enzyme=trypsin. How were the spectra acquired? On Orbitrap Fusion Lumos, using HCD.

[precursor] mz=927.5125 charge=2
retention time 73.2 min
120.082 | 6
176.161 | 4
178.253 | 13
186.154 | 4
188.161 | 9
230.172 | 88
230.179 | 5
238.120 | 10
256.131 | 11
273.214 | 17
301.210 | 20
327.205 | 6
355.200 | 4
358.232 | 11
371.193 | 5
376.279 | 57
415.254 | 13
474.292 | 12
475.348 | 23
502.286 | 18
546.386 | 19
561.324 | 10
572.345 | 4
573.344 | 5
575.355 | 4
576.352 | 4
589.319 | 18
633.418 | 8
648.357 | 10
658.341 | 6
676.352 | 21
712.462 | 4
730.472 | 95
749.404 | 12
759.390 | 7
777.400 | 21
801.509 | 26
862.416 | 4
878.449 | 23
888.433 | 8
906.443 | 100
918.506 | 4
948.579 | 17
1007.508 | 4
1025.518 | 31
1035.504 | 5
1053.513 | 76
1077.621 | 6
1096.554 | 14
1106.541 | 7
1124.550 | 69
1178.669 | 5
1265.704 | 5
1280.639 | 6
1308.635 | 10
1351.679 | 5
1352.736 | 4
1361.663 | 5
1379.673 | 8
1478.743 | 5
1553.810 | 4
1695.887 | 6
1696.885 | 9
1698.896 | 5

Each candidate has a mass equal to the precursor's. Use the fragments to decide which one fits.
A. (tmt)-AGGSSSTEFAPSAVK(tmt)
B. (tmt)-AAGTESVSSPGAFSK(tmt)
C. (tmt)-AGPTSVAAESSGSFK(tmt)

Choice A, (tmt)-AGGSSSTEFAPSAVK(tmt).

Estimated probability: 99%
Ions assigned: Imm-F = 120.082 | intact tag = 230.172 | int. APS-H2O = 238.120 | int. APS = 256.131 | a1 = 273.214 | b1 = 301.210 | int. PSAV = 355.200 | b2 = 358.232 | y1 = 376.279 | b3 = 415.254 | a4 = 474.292 | y2 = 475.348 | b4 = 502.286 | y3 = 546.386 | a5 = 561.324 | b5 = 589.319 | y4 = 633.418 | a6 = 648.357 | b6-H2O = 658.341 | b6 = 676.352 | y5-H2O = 712.462 | y5 = 730.472 | a7 = 749.404 | b7-H2O = 759.390 | b7 = 777.400 | y6 = 801.509 | a8 = 878.449 | b8-H2O = 888.433 | b8 = 906.443 | p-H2O²⁺ = 918.506 | y7 = 948.579 | a9 = 1025.518 | b9-H2O = 1035.504 | b9 = 1053.513 | y8 = 1077.621 | a10 = 1096.554 | b10-H2O = 1106.541 | b10 = 1124.550 | y9 = 1178.669 | y10 = 1265.704 | a12 = 1280.639 | b12 = 1308.635 | a13 = 1351.679 | y11 = 1352.736 | b13-H2O = 1361.663 | b13 = 1379.673 | b14 = 1478.743 | y14 = 1553.810